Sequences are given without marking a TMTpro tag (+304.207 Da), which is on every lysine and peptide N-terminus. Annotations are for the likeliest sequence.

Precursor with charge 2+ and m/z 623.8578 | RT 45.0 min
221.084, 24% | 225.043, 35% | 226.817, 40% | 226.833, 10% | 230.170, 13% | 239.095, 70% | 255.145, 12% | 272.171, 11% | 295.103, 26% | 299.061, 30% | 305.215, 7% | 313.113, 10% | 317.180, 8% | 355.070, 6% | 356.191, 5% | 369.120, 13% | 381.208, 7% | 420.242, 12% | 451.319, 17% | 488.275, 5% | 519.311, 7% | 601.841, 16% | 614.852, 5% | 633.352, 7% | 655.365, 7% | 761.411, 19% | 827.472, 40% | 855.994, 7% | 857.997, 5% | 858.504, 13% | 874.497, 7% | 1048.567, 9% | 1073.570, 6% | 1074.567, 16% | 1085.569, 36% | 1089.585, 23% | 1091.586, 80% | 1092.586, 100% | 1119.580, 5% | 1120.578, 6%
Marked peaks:
- 272.171: y(2)
- 827.472: y(7)
- 420.242: b(1)
- 519.311: b(2)
- 633.352: b(3)
- 761.411: b(4)
- 874.497: b(5)
- 255.145: y(2)-NH3
- 356.191: y(3)-NH3
- 614.852: prec-H2O++
- 305.215: tag ion
Proposed sequence: DVNQLTPR
Estimated confidence: 0.99
Modifications: only the fixed ones; Molecular formula: C47[13C]7H92N14[15N]2O17; Monoisotopic mass: 1245.7002 Da; Error: +0.7 ppm; Intensity explained: 17%; Bond coverage: 6 of 7

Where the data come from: Protein cleavage by trypsin. The mass spectrometer was Orbitrap Fusion Lumos.